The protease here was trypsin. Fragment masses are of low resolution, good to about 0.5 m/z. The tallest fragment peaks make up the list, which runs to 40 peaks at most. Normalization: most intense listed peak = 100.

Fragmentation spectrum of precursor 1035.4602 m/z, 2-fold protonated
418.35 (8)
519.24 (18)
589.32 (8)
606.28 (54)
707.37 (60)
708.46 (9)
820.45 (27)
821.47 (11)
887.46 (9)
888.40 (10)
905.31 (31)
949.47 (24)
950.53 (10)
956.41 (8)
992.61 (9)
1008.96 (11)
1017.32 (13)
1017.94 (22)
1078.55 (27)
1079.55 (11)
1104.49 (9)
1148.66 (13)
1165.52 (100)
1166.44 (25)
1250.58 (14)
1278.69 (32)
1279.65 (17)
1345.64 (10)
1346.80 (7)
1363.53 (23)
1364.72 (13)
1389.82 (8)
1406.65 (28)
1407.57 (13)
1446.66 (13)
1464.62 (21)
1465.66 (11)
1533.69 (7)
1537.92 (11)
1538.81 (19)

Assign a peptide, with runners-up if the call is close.
1. ASENMMQLSEELTSTENR, 0.99

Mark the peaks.
y3 = 418.35 | y4 = 519.24 | y5-NH3 = 589.32 | y5 = 606.28 | y6 = 707.37 | y6 isotope = 708.46 | y7 = 820.45 | y7 isotope = 821.47 | b8-H2O = 887.46 | b8-NH3 = 888.40 | b8 = 905.31 | y8 = 949.47 | y8 isotope = 950.53 | y16 2+ = 956.41 | y9 = 1078.55 | y9 isotope = 1079.55 | b10-NH3 = 1104.49 | y10 = 1165.52 | y10 isotope = 1166.44 | b11 = 1250.58 | y11 = 1278.69 | y11 isotope = 1279.65 | b12-H2O = 1345.64 | b12-H2O isotope = 1346.80 | b12 = 1363.53 | b12 isotope = 1364.72 | y12-NH3 = 1389.82 | y12 = 1406.65 | y12 isotope = 1407.57 | b13-H2O = 1446.66 | b13 = 1464.62 | b13 isotope = 1465.66 | b14-H2O = 1533.69

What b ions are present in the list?
b8, b11, b12 and b13.

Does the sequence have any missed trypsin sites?
Zero missed sites.

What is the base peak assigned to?
Peak at m/z 1165.52, assigned y10: the last 10 residues (SEELTSTENR), charge 1+.

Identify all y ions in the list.
y3, y4, y5, y6, y7, y8, y9, y10, y11, y12 and y16.